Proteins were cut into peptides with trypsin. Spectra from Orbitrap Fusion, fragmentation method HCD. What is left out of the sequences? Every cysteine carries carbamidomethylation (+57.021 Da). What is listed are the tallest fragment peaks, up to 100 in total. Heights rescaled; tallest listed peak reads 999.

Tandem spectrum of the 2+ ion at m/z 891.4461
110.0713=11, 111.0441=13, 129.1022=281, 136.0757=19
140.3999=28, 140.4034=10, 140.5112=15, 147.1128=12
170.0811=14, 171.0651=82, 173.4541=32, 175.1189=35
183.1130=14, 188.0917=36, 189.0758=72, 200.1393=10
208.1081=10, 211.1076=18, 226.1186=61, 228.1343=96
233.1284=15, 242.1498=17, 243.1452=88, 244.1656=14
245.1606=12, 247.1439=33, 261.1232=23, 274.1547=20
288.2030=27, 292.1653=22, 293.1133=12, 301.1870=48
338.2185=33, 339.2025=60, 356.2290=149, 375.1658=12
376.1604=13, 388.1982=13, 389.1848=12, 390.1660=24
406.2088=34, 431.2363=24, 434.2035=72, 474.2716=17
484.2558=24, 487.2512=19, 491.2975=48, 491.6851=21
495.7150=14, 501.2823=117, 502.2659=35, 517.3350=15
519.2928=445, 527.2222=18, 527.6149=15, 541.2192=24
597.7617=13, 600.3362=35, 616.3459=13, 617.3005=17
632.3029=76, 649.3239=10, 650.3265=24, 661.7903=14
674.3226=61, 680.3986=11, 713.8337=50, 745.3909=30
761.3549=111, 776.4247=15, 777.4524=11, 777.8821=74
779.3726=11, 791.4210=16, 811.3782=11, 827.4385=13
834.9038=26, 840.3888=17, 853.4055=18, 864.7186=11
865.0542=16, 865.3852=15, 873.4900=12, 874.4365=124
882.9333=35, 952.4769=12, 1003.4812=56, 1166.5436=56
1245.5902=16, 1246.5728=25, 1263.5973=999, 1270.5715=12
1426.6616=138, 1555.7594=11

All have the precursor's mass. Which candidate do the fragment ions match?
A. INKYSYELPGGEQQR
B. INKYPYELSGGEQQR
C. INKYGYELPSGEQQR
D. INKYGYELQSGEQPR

Candidate B, INKYPYELSGGEQQR. Looking at matched b and y ions, we get 13 for A, 18 for B, 12 for C and 10 for D.

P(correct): 99%
Fragment annotation:
175.1189 → y1
431.2363 → y3
617.3005 → y5
674.3226 → y6
761.3549 → y7
874.4365 → y8
1003.4812 → y9
1166.5436 → y10
1263.5973 → y11
632.3029 → y11++
1426.6616 → y12
713.8337 → y12++
777.8821 → y13++
834.9038 → y14++
228.1343 → b2
356.2290 → b3
519.2928 → b4
616.3459 → b5
1245.5902 → y11-H2O
1246.5728 → y11-NH3
211.1076 → b2-NH3
338.2185 → b3-H2O
339.2025 → b3-NH3
501.2823 → b4-H2O
502.2659 → b4-NH3
200.1393 → a2
491.2975 → a4
882.9333 → parent-NH3++
233.1284 → int. YP-CO
243.1452 → int. NK
261.1232 → int. YP
292.1653 → int. KY
293.1133 → int. YE
390.1660 → int. PYE
406.2088 → int. NKY
136.0757 → Imm-Y